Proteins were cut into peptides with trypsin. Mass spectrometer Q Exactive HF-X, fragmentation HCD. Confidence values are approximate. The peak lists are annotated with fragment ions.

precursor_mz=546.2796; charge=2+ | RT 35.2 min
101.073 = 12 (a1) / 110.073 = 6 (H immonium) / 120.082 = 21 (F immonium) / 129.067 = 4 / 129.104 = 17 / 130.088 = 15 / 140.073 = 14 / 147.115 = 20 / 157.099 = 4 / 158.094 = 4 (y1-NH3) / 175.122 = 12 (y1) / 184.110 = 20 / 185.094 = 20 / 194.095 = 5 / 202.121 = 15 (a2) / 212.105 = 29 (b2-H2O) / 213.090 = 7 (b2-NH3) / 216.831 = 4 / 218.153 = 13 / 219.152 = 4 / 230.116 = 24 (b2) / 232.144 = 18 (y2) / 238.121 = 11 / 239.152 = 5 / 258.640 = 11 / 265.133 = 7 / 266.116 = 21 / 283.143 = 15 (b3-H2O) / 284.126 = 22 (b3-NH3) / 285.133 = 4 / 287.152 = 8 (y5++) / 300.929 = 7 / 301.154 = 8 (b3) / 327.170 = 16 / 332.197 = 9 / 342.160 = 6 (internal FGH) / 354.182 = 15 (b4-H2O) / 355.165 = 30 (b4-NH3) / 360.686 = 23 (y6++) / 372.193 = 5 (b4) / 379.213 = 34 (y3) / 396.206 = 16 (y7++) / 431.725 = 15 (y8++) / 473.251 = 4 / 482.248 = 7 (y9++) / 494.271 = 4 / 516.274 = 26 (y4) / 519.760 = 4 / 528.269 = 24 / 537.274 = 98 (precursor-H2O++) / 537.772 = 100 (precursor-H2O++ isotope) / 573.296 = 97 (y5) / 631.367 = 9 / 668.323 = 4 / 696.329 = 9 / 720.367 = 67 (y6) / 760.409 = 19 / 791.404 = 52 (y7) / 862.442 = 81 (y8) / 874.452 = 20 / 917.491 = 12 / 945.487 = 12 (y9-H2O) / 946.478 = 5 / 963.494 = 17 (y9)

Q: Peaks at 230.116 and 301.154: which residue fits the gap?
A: A difference of 71.038 is observed; it matches alanine (A), residue mass 71.037.

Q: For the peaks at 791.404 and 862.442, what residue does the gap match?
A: Difference 71.038, in line with alanine (A) (residue mass 71.037).

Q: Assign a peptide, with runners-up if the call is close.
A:
1) QTAAFGHFGR	99%
Likely also present: VRDLFENAK/2 at m/z 546.30, with 147.115 (y1); 218.153 (y2); 332.197 (y3); 631.367 (b5); 760.409 (b6); 874.452 (b7)